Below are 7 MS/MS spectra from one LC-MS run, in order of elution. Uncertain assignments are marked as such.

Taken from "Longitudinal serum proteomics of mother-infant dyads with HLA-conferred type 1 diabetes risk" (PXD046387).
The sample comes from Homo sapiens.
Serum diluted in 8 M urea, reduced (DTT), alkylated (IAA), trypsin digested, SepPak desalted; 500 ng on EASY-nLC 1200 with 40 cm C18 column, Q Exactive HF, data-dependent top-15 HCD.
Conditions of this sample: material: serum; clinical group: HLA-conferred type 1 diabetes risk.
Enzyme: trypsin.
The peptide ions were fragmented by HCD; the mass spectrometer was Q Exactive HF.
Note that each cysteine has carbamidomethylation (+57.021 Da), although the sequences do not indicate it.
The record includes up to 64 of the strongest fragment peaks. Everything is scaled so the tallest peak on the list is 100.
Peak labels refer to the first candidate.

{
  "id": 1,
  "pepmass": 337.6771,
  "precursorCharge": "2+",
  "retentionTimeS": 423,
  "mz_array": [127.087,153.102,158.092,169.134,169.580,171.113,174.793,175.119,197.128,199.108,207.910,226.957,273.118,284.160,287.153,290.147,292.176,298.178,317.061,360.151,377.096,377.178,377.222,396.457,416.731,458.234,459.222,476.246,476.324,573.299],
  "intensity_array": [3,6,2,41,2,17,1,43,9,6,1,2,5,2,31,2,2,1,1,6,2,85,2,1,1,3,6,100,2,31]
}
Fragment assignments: {"476.246": "y5", "573.299": "y6", "287.153": "y6^2+", "199.108": "b2", "458.234": "y5-H2O", "459.222": "y5-NH3", "171.113": "a2", "273.118": "internal-GSQ"}
Best match: TPGGSQK 65%

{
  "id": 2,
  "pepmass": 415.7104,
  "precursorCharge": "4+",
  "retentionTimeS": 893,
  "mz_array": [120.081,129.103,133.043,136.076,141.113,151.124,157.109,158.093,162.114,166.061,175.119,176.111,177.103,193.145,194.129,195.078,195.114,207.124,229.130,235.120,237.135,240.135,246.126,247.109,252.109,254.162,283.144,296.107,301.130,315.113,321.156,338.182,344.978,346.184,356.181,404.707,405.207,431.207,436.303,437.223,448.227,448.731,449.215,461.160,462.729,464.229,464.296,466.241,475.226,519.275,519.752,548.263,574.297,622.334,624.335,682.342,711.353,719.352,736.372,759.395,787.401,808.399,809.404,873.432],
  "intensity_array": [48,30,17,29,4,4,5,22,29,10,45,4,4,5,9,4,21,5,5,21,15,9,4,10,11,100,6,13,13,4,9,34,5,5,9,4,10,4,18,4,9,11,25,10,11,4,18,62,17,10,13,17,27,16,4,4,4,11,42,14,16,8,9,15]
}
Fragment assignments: {"175.119": "y1", "338.182": "y2", "466.241": "y3", "622.334": "y5", "736.372": "y6", "873.432": "y7", "437.223": "y7^2+", "254.162": "b2", "176.111": "b3^2+", "464.296": "b4", "624.335": "b5", "787.401": "b6", "462.729": "b7^2+", "519.752": "b8^2+", "548.263": "b9^2+", "157.109": "y1-H2O", "158.093": "y1-NH3", "321.156": "y2-NH3", "448.227": "y3-H2O", "449.215": "y3-NH3", "719.352": "y6-NH3", "237.135": "b2-NH3", "436.303": "a4", "759.395": "a6", "195.114": "internal-PP", "252.109": "internal-HN", "301.130": "internal-YH", "461.160": "internal-CYH", "133.043": "C(cam) immonium", "136.076": "Y immonium"}
Best match: RPPLCYHNGVQYR 99%
Share of listed intensity explained: 64% | Source protein: Thrombospondin-1 (THBS1, P07996) | Location: 314-326 | Organism: Homo sapiens

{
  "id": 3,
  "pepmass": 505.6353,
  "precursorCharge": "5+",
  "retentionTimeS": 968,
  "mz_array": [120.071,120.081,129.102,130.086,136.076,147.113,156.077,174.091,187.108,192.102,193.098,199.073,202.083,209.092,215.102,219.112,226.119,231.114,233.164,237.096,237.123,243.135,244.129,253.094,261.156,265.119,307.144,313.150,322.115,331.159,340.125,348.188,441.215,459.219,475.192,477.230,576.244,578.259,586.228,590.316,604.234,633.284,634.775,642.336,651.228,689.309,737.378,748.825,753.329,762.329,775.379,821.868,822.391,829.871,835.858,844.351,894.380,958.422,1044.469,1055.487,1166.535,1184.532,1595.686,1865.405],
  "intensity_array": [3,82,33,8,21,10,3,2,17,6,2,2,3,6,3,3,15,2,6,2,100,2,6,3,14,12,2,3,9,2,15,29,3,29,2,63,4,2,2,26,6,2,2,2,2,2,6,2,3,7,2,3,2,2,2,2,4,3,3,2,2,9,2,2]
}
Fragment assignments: {"147.113": "y1", "261.156": "y2", "348.188": "y3", "477.230": "y4", "590.316": "y5", "737.378": "y6", "265.119": "b2", "604.234": "b5", "958.422": "b8", "829.871": "b14^2+", "894.380": "b15^2+", "129.102": "y1-H2O", "130.086": "y1-NH3", "244.129": "y2-NH3", "331.159": "y3-NH3", "459.219": "y4-H2O", "586.228": "b5-H2O", "237.123": "a2", "576.244": "a5", "202.083": "internal-SN", "243.135": "internal-IE", "253.094": "internal-DH", "322.115": "internal-SDH-H2O", "340.125": "internal-SDH", "120.081": "F immonium", "136.076": "Y immonium"}
Best match: TYSDHPEKVNKDDEEFIESNK 99%
Share of listed intensity explained: 78% | Source protein: Ceruloplasmin (CP, P00450) | Location: 937-957 | Organism: Homo sapiens

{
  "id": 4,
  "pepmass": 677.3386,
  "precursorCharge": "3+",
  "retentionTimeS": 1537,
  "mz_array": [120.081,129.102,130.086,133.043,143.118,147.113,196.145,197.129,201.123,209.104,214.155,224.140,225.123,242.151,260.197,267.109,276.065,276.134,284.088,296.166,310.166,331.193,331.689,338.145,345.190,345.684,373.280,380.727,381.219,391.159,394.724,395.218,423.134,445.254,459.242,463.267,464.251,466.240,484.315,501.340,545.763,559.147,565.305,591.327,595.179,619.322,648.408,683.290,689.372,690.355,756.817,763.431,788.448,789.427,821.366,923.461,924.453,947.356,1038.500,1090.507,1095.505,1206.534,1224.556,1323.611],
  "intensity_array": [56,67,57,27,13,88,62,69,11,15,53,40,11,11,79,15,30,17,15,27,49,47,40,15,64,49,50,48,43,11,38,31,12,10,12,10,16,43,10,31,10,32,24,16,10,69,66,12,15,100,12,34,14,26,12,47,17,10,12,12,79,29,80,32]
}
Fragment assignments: {"147.113": "y1", "260.197": "y2", "373.280": "y3", "501.340": "y4", "648.408": "y5", "763.431": "y6", "923.461": "y7", "1038.500": "y8", "1095.505": "y9", "1224.556": "y10", "1323.611": "y11", "242.151": "b2", "129.102": "y1-H2O", "130.086": "y1-NH3", "484.315": "y4-NH3", "1206.534": "y10-H2O", "224.140": "b2-H2O", "225.123": "b2-NH3", "619.322": "b5-NH3", "310.166": "b5-NH3^2+", "689.372": "b6-H2O", "690.355": "b6-NH3", "345.190": "b6-H2O^2+", "345.684": "b6-NH3^2+", "788.448": "b7-H2O", "789.427": "b7-NH3", "394.724": "b7-H2O^2+", "395.218": "b7-NH3^2+", "459.242": "b8-H2O^2+", "1090.507": "b10-NH3", "545.763": "b10-NH3^2+", "683.290": "b12-NH3^2+", "756.817": "b13-NH3^2+", "214.155": "a2", "209.104": "internal-HA", "267.109": "internal-EH", "276.065": "internal-DC", "276.134": "internal-FQ", "338.145": "internal-EHA", "391.159": "internal-DFQ", "423.134": "internal-CDF", "466.240": "internal-KEHA", "120.081": "F immonium", "133.043": "C(cam) immonium"}
Best match: QLKEHAVEGDCDFQLLK 99%
Share of listed intensity explained: 75% | Source protein: Alpha-2-HS-glycoprotein (AHSG, P02765) | Location: 104-120 | Organism: Homo sapiens

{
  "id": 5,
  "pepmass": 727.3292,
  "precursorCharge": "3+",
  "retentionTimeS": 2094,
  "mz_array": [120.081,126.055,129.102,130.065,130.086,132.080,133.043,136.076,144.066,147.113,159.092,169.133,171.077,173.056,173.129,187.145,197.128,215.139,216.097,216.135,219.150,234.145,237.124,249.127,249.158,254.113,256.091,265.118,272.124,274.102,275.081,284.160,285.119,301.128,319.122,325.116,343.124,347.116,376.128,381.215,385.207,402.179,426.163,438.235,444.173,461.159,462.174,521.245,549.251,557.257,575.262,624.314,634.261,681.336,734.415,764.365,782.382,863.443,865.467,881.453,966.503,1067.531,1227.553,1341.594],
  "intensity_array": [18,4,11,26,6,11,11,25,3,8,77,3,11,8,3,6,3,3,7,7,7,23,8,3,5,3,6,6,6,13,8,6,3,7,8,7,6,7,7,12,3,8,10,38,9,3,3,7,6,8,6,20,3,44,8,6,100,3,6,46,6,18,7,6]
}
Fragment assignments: {"147.113": "y1", "234.145": "y2", "381.215": "y3", "438.235": "y4", "624.314": "y5", "681.336": "y6", "782.382": "y7", "881.453": "y8", "1067.531": "y9", "1227.553": "y10", "1341.594": "y11", "173.056": "b2", "274.102": "b3", "575.262": "b6", "129.102": "y1-H2O", "130.086": "y1-NH3", "216.135": "y2-H2O", "764.365": "y7-H2O", "863.443": "y8-H2O", "256.091": "b3-H2O", "343.124": "b4-H2O", "444.173": "b5-H2O", "557.257": "b6-H2O", "187.145": "internal-TI-CO", "197.128": "internal-TI-H2O", "215.139": "internal-TI", "216.097": "internal-TN", "237.124": "internal-YT-CO", "265.118": "internal-YT", "275.081": "internal-NC", "301.128": "internal-GWG", "319.122": "internal-CW-CO", "347.116": "internal-CW", "376.128": "internal-TNC", "402.179": "internal-TGWG", "461.159": "internal-NCW", "120.081": "F immonium", "133.043": "C(cam) immonium", "136.076": "Y immonium", "159.092": "W immonium"}
Best match: GDTSTIYTNCWVTGWGFSK 99%
Share of listed intensity explained: 80% | Source protein: Plasma kallikrein (KLKB1, P03952) | Location: 508-526 | Organism: Homo sapiens

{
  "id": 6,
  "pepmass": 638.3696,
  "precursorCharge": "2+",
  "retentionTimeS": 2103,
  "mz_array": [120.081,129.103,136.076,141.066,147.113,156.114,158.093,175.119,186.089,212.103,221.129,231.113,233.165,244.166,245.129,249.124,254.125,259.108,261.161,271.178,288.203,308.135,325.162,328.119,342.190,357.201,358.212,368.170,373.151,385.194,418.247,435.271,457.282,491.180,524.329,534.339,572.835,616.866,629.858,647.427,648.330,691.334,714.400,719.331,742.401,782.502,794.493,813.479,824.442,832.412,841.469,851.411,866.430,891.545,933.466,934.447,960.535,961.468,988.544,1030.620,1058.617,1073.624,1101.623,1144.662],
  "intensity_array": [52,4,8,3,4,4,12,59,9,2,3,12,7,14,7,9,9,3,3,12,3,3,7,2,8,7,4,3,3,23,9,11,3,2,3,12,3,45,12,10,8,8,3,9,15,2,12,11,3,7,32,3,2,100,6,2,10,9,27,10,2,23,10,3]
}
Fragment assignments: {"175.119": "y1", "288.203": "y2", "435.271": "y3", "534.339": "y4", "742.401": "b6", "841.469": "b7", "988.544": "b8", "1101.623": "b9", "158.093": "y1-NH3", "271.178": "y2-NH3", "418.247": "y3-NH3", "254.125": "b2-NH3", "824.442": "b7-NH3", "714.400": "a6", "960.535": "a8", "1073.624": "a9", "629.858": "precursor-NH3^2+", "120.081": "F immonium"}
Best match: RNSRLDVFLR 90%
Share of listed intensity explained: 43% | Source protein: Uncharacterized protein C12orf56 (C12orf56, Q8IXR9) | Location: 13-22 | Organism: Homo sapiens

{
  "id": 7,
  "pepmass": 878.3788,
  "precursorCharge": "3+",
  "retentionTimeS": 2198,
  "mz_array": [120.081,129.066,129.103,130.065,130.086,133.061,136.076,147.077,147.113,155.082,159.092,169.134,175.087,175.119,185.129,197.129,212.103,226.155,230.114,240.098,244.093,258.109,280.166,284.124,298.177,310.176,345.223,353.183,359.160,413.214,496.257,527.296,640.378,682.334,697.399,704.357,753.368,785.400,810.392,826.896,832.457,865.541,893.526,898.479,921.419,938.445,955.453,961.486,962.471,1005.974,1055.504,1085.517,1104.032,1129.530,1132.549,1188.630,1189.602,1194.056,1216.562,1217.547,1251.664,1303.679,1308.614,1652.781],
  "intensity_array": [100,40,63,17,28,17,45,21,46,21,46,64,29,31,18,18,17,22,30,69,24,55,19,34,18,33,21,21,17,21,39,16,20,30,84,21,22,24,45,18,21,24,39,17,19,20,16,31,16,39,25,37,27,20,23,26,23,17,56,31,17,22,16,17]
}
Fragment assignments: {"147.113": "y1", "310.176": "y2", "496.257": "y3", "682.334": "y4", "753.368": "y5", "810.392": "y6", "938.445": "y7", "1085.517": "y8", "1216.562": "y9", "244.093": "b2", "129.103": "y1-H2O", "130.086": "y1-NH3", "147.077": "y2-NH3^2+", "921.419": "y7-NH3", "120.081": "F immonium", "136.076": "Y immonium", "159.092": "W immonium"}
Best match: DQDNDLNTGNCAVMFQGAWWYK 90%
Share of listed intensity explained: 35% | Source protein: Ficolin-2 (FCN2, Q15485) | Location: 247-268 | Organism: Homo sapiens